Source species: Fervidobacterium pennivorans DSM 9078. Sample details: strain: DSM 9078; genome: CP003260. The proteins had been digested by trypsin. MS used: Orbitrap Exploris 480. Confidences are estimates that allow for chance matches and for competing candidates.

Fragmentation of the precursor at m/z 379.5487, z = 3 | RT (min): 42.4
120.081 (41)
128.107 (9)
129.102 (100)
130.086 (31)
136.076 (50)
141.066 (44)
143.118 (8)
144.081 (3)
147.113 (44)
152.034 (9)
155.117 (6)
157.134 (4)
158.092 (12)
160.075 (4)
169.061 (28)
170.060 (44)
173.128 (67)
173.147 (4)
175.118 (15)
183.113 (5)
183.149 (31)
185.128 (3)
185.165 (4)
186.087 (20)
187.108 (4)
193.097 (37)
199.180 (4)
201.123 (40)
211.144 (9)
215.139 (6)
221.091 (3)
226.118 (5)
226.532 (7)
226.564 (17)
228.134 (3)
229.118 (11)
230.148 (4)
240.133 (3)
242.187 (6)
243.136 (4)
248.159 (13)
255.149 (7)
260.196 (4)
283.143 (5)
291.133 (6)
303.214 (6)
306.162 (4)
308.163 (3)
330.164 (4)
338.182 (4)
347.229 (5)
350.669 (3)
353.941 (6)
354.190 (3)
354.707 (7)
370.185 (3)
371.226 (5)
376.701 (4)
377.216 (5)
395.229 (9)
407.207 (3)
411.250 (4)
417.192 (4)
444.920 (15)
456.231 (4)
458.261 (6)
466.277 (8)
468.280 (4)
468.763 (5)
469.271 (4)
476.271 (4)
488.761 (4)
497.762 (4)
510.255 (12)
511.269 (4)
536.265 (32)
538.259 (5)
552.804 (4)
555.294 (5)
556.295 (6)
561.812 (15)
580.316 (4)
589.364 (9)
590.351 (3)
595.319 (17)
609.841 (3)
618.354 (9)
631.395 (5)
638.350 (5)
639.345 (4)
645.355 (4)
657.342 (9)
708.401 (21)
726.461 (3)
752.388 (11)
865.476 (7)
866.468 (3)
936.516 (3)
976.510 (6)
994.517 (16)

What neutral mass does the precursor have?
1135.624 Da, from (m/z − 1.00728) × 3.

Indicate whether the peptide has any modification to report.
No modification to report.

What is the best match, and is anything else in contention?
1. TVDLLEYRK	99%

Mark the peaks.
129.10: y1-H2O
130.09: y1-NH3
136.08: Y immonium
147.11: y1
173.13: a2
183.11: b2-H2O
201.12: b2
303.21: y2
354.71: y5++
411.25: y6++
466.28: y3
468.76: y7++
595.32: y4
708.40: y5
936.52: y7

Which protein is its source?
ABC-type cobalamin/Fe3+-siderophore transport system, ATPase component (Ferpe_1369, H9UD52), residues 132 to 140.

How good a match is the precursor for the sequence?
That is an error of +0.5 ppm, since the calculated m/z is 379.5485.